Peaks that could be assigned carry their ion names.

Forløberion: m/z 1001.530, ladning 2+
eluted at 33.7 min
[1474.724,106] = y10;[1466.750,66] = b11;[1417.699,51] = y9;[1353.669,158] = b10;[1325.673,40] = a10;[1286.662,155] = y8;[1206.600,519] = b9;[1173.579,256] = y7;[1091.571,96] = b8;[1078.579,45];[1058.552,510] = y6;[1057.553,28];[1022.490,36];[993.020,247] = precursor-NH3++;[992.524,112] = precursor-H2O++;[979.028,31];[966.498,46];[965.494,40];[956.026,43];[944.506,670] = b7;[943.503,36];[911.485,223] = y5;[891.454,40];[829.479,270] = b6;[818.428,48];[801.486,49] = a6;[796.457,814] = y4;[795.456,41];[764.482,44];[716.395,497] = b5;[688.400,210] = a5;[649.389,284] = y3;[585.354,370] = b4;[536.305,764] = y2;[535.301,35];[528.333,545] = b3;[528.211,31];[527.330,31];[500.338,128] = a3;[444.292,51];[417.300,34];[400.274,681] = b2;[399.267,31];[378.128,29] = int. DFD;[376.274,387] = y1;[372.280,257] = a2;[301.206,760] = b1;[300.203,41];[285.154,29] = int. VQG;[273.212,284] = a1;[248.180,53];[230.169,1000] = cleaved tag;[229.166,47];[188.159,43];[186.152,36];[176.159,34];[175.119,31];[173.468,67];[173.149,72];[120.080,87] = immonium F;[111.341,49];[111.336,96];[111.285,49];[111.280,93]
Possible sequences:
  [TMT6plex]-AVQGMLDFDFIC[Carbamidomethyl]K[TMT6plex] (high, 99%)
Mods: a TMT 6/10/11-plex tag on the N-terminus, carbamidomethylation on C12 and a TMT 6/10/11-plex tag on K13 | From protein: ATP citrate synthase (CTHT_0015950, G0S246) | Residues: 53-65 | Species: Chaetomium thermophilum | Order not fixed by the main ion series: none

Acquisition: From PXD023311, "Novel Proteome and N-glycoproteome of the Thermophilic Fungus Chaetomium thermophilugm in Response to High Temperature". This one is from Thermochaetoides thermophila. Conditions of this sample: strain: CGMCC 3.17990; material: mycelium; medium: CCM medium; time: 3 days growth; temperature: 30, 50 and 55 °C mixed in one TMT set; fraction: 12. Proteolysis: trypsin. MS instrument: Q Exactive Plus | fragmentation: HCD.